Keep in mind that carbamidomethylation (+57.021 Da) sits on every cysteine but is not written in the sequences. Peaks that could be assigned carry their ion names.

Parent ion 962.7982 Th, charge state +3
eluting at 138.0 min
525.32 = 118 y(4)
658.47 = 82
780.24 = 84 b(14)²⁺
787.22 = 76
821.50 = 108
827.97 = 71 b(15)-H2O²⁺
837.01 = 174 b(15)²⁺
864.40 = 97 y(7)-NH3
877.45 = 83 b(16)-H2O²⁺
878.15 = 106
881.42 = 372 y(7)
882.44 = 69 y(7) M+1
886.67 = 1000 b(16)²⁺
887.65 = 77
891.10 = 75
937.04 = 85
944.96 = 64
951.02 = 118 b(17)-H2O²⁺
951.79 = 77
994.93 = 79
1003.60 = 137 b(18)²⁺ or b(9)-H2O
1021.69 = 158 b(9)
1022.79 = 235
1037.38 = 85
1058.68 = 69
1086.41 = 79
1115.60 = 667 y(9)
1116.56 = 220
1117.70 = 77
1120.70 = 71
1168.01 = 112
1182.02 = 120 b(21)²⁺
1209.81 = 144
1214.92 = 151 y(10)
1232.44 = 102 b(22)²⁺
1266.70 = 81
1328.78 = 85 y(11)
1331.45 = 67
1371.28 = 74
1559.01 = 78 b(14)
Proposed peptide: LIEDAINHDGFSFVNVFSPCVTYNK - high, 90%
Modifications: only the fixed ones
Formula: C131H192N32O40S
Calculated monoisotopic mass: 2885.3694 Da
Precursor mass error: +1.2 ppm
Order not fixed by the main ion series: L1-D9, G10-V14, F17-S18, P19-V21, Y23-K25

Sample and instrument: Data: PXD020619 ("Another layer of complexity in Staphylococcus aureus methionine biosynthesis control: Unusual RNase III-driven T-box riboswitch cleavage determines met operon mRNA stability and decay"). The sample under study is from Staphylococcus aureus subsp. aureus str. Newman. Proteins were proteolysed with trypsin. Acquired with CID fragmentation. Low-resolution MS/MS; allow 0.5 m/z on fragment masses.